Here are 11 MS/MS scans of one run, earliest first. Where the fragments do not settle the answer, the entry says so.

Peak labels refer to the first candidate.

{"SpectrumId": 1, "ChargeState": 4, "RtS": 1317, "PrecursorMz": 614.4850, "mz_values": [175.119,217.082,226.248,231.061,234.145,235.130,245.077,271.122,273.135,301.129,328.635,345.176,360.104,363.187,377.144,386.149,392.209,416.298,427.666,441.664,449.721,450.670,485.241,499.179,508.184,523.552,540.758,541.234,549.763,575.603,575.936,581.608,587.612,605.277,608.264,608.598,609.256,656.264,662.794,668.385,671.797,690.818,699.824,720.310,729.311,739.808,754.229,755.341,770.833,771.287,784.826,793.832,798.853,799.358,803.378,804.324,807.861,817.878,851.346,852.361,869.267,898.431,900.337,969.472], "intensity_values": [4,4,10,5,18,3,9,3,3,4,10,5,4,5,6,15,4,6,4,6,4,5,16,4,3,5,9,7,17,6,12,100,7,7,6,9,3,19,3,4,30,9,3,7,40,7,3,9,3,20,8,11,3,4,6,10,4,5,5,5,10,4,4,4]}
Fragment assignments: 175.12 y_1 +R | 416.30 y_3 +KL | 668.39 y_5 +HD | 392.21 y_6++ +D | 898.43 y_7 +D | 449.72 y_7++ | 969.47 y_8 +A | 485.24 y_8++ | 549.76 y_9++ +E | 671.80 y_11++ +DE | 729.31 y_12++ +D | 793.83 y_13++ +E | 851.35 y_14++ +D | 869.27 b_7 | 540.76 y_9-H2O++ | 605.28 y_10-H2O++ | 662.79 y_11-H2O++ | 720.31 y_12-H2O++ | 784.83 y_13-H2O++ | 541.23 b_5-H3PO4 | 271.12 b_5-H3PO4++ | 656.26 b_6-H3PO4 | 328.64 b_6-H3PO4++ | 771.29 b_7-H3PO4 | 386.15 b_7-H3PO4++ | 900.34 b_8-H3PO4 | 450.67 b_8-H3PO4++ | 508.18 b_9-H3PO4++ | 217.08 int(DE-CO) | 231.06 int(DD) | 245.08 int(DE) | 360.10 int(DDE)
Putative peptide: REAS[+79.9663]DDDEDDEEADDHDKLR
Certainty: high, 99%
Other contenders: none
Modifications: phosphorylation on S4
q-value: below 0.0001
Precursor neutral mass: 2453.911 Da

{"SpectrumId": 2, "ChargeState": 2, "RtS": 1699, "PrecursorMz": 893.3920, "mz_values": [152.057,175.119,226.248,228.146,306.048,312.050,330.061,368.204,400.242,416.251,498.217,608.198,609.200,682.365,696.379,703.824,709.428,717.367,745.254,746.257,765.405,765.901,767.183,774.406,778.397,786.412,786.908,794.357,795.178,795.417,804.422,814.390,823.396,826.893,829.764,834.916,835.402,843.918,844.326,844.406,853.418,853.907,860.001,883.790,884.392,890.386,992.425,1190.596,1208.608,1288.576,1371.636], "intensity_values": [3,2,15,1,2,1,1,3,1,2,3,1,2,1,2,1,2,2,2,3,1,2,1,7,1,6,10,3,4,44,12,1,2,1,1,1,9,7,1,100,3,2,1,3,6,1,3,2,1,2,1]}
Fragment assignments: 175.12 y_1 +R | 498.22 y_3 +RS[+79.9663] | 992.43 y_8 | 228.15 b_2 +RA | 794.36 b_8 | 1288.58 b_13 | 400.24 y_3-H3PO4 | 368.20 b_4-H3PO4 | 696.38 b_8-H3PO4 | 1190.60 b_13-H3PO4 | 844.41 prec-H3PO4++ | 884.39 prec-H2O++
Putative peptide: RAAS[+79.9663]GSLAPPNADRS[+79.9663]R
Certainty: medium, 70%
Other contenders: RAASGS[+79.9663]LAPPNADRS[+79.9663]R (very low, 20%)
Precursor neutral mass: 1784.769 Da

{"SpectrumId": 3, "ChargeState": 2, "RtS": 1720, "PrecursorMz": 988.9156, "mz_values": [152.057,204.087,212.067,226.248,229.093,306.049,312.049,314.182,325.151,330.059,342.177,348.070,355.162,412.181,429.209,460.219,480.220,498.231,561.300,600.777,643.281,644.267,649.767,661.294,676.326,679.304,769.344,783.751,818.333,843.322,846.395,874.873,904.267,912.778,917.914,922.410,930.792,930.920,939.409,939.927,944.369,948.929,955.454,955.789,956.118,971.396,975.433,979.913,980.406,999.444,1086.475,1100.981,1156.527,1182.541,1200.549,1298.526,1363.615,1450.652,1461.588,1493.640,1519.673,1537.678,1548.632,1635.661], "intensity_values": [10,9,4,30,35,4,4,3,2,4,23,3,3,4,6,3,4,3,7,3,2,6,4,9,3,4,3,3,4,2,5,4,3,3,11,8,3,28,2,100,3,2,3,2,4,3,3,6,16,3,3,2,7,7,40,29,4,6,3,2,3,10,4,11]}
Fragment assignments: 561.30 y_4 | 676.33 y_5 +D | 843.32 y_6 +S[+79.9663] | 944.37 y_7 +T | 1298.53 y_10 +PQE | 649.77 y_10++ | 1461.59 y_11 +Y | 1548.63 y_12 +S | 1635.66 y_13 +S | 818.33 y_13++ | 874.87 y_14++ +I | 229.09 b_2 +NN | 342.18 b_3 +I | 429.21 b_4 +S | 679.30 b_6 +SY | 846.40 y_7-H3PO4 | 975.43 y_8-H3PO4 | 1200.55 y_10-H3PO4 | 600.78 y_10-H3PO4++ | 1363.62 y_11-H3PO4 | 1450.65 y_12-H3PO4 | 1537.68 y_13-H3PO4 | 769.34 y_13-H3PO4++ | 212.07 b_2-NH3 | 325.15 b_3-NH3 | 412.18 b_4-NH3 | 498.23 b_5-H2O | 661.29 b_6-H2O | 314.18 a_3 | 939.93 prec-H3PO4++ | 979.91 prec-H2O++ | 980.41 prec-NH3++ | 355.16 int(PQE)
Putative peptide: NNISSYPQETS[+79.9663]DREEK
Certainty: fairly high, 95%
Other contenders: none
Modifications: phosphorylation on S11
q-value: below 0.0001
Precursor neutral mass: 1975.817 Da

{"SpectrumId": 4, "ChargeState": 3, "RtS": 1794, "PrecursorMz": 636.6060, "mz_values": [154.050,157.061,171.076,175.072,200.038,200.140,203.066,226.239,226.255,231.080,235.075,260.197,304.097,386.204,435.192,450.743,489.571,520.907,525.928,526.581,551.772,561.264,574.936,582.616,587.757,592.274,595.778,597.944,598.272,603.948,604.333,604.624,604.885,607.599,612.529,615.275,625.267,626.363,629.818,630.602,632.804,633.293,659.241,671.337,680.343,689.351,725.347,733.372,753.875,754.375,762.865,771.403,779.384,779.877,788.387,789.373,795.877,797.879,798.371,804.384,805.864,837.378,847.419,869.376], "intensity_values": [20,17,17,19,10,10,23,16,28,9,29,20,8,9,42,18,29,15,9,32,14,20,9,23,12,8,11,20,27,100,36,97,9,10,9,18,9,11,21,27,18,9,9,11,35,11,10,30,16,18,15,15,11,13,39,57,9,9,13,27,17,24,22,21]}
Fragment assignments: 260.20 y_2 +IK | 604.33 y_5 +SQE | 733.37 y_6 +E | 847.42 y_7 +N | 632.80 y_11++ | 689.35 y_12++ +I | 762.87 y_13++ +M[+15.9949] | 203.07 b_2 +SD | 680.34 y_12-H2O++ | 804.38 y_14-H3PO4++ | 175.07 a_2 | 603.95 prec-H3PO4+++ | 630.60 prec-H2O+++
Putative peptide: SDT[+79.9663]M[+15.9949]IKDSSNESQEIK
Certainty: medium, 75%
Other contenders: SDTM[+15.9949]IKDS[+79.9663]SNESQEIK (very low, 10%); S[+79.9663]DTM[+15.9949]IKDSSNESQEIK (very low, 5%)
Precursor neutral mass: 1906.796 Da

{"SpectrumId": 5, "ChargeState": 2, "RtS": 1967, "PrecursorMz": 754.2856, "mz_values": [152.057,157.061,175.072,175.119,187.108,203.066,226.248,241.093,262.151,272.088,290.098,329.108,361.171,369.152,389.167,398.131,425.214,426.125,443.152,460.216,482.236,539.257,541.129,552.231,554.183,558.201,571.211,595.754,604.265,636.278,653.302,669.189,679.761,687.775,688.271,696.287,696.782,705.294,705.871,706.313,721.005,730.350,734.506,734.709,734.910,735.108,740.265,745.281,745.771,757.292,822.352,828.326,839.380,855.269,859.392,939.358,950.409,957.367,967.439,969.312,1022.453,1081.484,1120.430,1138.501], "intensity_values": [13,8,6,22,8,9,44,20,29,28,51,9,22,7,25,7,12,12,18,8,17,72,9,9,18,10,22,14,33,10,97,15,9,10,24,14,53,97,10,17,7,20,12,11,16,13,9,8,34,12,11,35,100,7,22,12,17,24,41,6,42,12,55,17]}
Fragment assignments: 175.12 y_1 +R | 262.15 y_2 +S | 425.21 y_3 +Y | 482.24 y_4 +G | 539.26 y_5 +G | 653.30 y_6 +N | 839.38 y_7 +W | 967.44 y_8 +Q | 1081.48 y_9 +N | 1138.50 y_10 +G | 203.07 b_2 +SD | 541.13 b_5 +S[+79.9663]GN | 669.19 b_6 +Q | 855.27 b_7 +W | 969.31 b_8 +N | 636.28 y_6-NH3 | 822.35 y_7-NH3 | 950.41 y_8-NH3 | 604.27 y_11-H3PO4++ | 272.09 b_3-H3PO4 | 329.11 b_4-H3PO4 | 443.15 b_5-H3PO4 | 571.21 b_6-H3PO4 | 757.29 b_7-H3PO4 | 175.07 a_2 | 705.29 prec-H3PO4++ | 745.28 prec-H2O++ | 745.77 prec-NH3++
Putative peptide: SDS[+79.9663]GNQWNGGYSR
Certainty: high, 98%
Other contenders: none
Modifications: phosphorylation on S3
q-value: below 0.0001
Precursor neutral mass: 1506.557 Da

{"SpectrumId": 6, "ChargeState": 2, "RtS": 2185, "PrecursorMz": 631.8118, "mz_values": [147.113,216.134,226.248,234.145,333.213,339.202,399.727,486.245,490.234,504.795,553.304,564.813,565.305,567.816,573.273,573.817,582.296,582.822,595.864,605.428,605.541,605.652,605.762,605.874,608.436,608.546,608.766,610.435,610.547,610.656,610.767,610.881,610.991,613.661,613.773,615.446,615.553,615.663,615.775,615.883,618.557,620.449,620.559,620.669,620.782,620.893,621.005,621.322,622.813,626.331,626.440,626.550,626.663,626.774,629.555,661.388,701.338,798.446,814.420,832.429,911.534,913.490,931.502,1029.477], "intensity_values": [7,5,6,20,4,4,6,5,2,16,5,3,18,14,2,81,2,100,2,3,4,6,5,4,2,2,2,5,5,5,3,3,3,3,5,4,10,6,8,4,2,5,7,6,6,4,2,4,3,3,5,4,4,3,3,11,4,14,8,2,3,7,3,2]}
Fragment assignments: 147.11 y_1 +K | 234.15 y_2 +S | 333.21 y_3 +V | 661.39 y_7 | 798.45 y_8 +H | 399.73 y_8++ | 911.53 y_9 +L | 504.80 y_10++ +P | 1029.48 b_10 | 216.13 y_2-H2O | 832.43 b_9-H3PO4 | 931.50 b_10-H3PO4 | 582.82 prec-H3PO4++
Putative peptide: SS[+79.9663]PLHSGALVSK
Certainty: low, 50%
Other contenders: S[+79.9663]SPLHSGALVSK (low, 50%)
Precursor neutral mass: 1261.609 Da

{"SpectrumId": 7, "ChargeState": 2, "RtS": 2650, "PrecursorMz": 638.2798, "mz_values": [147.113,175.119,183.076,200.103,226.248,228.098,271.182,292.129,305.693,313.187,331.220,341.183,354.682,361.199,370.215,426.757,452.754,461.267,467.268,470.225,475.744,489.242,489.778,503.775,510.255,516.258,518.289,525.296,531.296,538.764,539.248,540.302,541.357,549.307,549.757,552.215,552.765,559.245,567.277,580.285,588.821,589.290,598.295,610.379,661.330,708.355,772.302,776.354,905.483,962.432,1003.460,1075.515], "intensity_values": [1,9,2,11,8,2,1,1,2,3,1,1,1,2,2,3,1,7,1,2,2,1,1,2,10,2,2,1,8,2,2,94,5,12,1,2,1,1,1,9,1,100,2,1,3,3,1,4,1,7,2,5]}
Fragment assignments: 175.12 y_1 +R | 331.22 y_2 +R | 541.36 y_4 +PL | 708.36 y_5 +S[+79.9663] | 354.68 y_5++ | 475.74 y_7++ +LE | 559.25 y_8++ +S[+79.9663] | 610.38 y_5-H3PO4 | 305.69 y_5-H3PO4++ | 370.22 y_6-H3PO4++ | 426.76 y_7-H3PO4++ | 510.26 y_8-H3PO4++ | 538.76 y_9-H3PO4++ | 228.10 b_3-H3PO4 | 341.18 b_4-H3PO4 | 470.23 b_5-H3PO4 | 1003.46 b_9-H3PO4 | 589.29 prec-H3PO4++
Putative peptide: TGS[+79.9663]LES[+79.9663]PLRR
Certainty: high, 99%
Other contenders: none
Modifications: phosphorylation on S3 and phosphorylation on S6
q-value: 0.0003
Precursor neutral mass: 1274.545 Da

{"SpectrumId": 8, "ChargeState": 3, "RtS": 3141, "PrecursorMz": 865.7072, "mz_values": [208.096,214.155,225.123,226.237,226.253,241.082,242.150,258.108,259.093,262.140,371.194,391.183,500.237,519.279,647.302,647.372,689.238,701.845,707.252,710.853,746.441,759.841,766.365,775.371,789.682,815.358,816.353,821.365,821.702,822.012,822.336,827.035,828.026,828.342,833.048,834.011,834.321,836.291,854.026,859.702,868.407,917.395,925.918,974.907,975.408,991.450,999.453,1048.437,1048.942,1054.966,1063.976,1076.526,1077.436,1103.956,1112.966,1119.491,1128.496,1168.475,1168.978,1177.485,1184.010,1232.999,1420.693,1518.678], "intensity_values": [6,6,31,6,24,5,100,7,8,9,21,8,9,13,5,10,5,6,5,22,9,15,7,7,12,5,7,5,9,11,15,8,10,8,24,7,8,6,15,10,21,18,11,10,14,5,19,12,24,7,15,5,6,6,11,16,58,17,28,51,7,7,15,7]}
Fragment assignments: 262.14 y_2 +DK | 391.18 y_3 +E | 519.28 y_4 +K | 647.37 y_5 +K | 746.44 y_6 +V | 1518.68 y_12 | 759.84 y_12++ | 917.40 y_15++ +GEE | 974.91 y_16++ +D | 1048.44 y_17++ +F | 1112.97 y_18++ +E | 1177.49 y_19++ +E | 242.15 b_2 +LQ | 371.19 b_3 +E | 500.24 b_4 +E | 647.30 b_5 +F | 1077.44 b_9 | 1420.69 y_12-H3PO4 | 710.85 y_12-H3PO4++ | 775.37 y_13-H3PO4++ | 815.36 y_13-H2O++ | 868.41 y_15-H3PO4++ | 925.92 y_16-H3PO4++ | 999.45 y_17-H3PO4++ | 1063.98 y_18-H3PO4++ | 1103.96 y_18-H2O++ | 1128.50 y_19-H3PO4++ | 1168.48 y_19-H2O++ | 1168.98 y_19-NH3++ | 1233.00 y_20-NH3++ | 225.12 b_2-NH3 | 214.16 a_2 | 833.05 prec-H3PO4+++ | 859.70 prec-H2O+++ | 241.08 int(EE-H2O) | 258.11 int(QE) | 259.09 int(EE) | 975.41 y_16++ iso1 | 1048.94 y_17++ iso1
Putative peptide: LQEEFDGEEPTES[+79.9663]YDVKKEDK
Certainty: medium, 75%
Other contenders: LQEEFDGEEPT[+79.9663]ESYDVKKEDK (very low, 25%)
Precursor neutral mass: 2594.100 Da

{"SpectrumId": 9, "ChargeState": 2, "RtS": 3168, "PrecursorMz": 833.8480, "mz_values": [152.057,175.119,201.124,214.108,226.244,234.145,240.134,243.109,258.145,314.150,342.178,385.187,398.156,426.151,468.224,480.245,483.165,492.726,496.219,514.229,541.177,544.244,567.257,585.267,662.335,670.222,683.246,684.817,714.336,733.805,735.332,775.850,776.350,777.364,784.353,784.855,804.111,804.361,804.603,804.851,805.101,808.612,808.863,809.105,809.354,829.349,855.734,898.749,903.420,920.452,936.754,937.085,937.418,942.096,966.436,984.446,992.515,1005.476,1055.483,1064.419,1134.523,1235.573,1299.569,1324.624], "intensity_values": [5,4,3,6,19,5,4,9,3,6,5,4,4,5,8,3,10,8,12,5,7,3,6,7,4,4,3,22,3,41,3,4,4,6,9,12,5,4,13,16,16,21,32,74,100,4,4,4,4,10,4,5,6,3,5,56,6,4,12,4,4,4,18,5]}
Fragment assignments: 234.15 y_2 +SK | 544.24 y_4 +YM[+15.9949] | 984.45 y_8 | 492.73 y_8++ | 1055.48 y_9 +A | 733.81 y_12++ +PS[+79.9663]F | 683.25 b_6 | 480.25 y_4-CH4SO | 920.45 y_8-CH4SO | 966.44 y_8-H2O | 684.82 y_12-H3PO4++ | 514.23 b_5-H3PO4 | 585.27 b_6-H3PO4 | 784.86 prec-H3PO4++ | 483.17 int(APS[+79.9663]F)
Putative peptide: EAPS[+79.9663]FAPTNQYM[+15.9949]SK
Certainty: fairly high, 90%
Other contenders: none
Modifications: phosphorylation on S4 and oxidation on M12
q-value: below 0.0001
Precursor neutral mass: 1665.681 Da

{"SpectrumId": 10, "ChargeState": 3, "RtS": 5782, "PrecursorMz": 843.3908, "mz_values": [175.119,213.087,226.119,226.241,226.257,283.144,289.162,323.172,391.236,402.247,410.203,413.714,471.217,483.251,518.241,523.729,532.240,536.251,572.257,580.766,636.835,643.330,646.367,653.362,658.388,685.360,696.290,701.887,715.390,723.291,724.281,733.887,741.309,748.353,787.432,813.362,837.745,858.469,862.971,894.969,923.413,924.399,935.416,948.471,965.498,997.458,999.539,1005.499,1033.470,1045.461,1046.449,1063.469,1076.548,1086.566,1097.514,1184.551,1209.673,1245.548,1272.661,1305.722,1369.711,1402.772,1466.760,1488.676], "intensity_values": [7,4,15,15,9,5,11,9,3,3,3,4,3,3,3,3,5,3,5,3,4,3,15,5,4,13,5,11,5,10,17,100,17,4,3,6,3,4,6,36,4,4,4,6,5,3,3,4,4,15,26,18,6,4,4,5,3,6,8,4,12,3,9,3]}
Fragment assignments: 175.12 y_1 +R | 289.16 y_2 +N | 402.25 y_3 +I | 646.37 y_5 +PF | 813.36 y_6 +S[+79.9663] | 471.22 y_7++ +Q | 1097.51 y_9 +GV | 1184.55 y_10 +S | 748.35 y_13++ +PDV | 536.25 b_4 | 1033.47 b_9 | 1245.55 b_11 +PD | 1488.68 b_14 +VSG | 715.39 y_6-H3PO4 | 923.41 y_7-H2O | 924.40 y_7-NH3 | 999.54 y_9-H3PO4 | 1086.57 y_10-H3PO4 | 518.24 b_4-H2O | 283.14 a_2
Putative peptide: FYPQPSPDTPDVSGVQS[+79.9663]PFINR
Certainty: high, 99%
Other contenders: none
Modifications: phosphorylation on S17
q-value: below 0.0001
Precursor neutral mass: 2527.151 Da

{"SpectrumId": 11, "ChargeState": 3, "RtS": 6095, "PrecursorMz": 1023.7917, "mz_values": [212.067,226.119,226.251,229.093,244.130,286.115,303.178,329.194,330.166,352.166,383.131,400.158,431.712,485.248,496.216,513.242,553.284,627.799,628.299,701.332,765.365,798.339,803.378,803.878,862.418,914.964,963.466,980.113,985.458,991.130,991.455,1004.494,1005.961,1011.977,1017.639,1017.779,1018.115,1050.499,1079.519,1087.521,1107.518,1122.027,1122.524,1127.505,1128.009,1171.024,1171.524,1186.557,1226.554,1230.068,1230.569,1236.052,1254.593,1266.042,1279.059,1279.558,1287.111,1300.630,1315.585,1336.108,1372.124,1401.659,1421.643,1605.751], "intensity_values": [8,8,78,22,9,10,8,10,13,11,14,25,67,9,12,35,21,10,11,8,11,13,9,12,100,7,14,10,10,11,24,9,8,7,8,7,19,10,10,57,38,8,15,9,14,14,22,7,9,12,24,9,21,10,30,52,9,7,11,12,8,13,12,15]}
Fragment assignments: 329.19 y_3 +GPR | 553.28 y_5 +SH | 765.37 y_7 +PD | 862.42 y_8 +P | 431.71 y_8++ | 963.47 y_9 +T | 1050.50 y_10 +S | 1107.52 y_11 +G | 1254.59 y_12 +F | 627.80 y_12++ | 1401.66 y_13 +F | 701.33 y_13++ | 1605.75 y_15 +GF | 803.38 y_15++ | 1087.52 y_21++ | 1171.02 y_22++ +S[+79.9663] | 1279.06 y_24++ +SE | 229.09 b_2 +NN | 286.12 b_3 +G | 400.16 b_4 +N | 513.24 b_5 +I | 1122.03 y_22-H3PO4++ | 1186.56 y_23-H3PO4++ | 1230.07 y_24-H3PO4++ | 212.07 b_2-NH3 | 383.13 b_4-NH3 | 496.22 b_5-NH3 | 798.34 b_8-H3PO4 | 485.25 a_5 | 991.13 prec-H3PO4+++ | 1017.78 prec-H2O+++ | 1018.12 prec-NH3+++ | 330.17 int(ISE) | 352.17 int(GFF) | 628.30 y_12++ iso1 | 803.88 y_15++ iso1 | 1122.52 y_22-H3PO4++ iso1 | 1171.52 y_22++ iso1 | 1230.57 y_24-H3PO4++ iso1 | 1279.56 y_24++ iso1
Putative peptide: NNGNISES[+79.9663]PPSSSIGFFFGSTPPDSHGPR
Certainty: medium, 80%
Other contenders: none of these (very low, 20%)
Precursor neutral mass: 3068.353 Da

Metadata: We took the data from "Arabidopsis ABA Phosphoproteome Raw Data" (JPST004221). Organism of origin: Arabidopsis thaliana. Sample details: strain: Col-0; genotype: wild type; material: shoot; treatment: abscisic acid (ABA); dose: 50 µM; time: 90 min; extract: phosphopeptide enrichment (HAMMOC). Enzyme: trypsin. How were the spectra acquired? On Q Exactive, using HCD.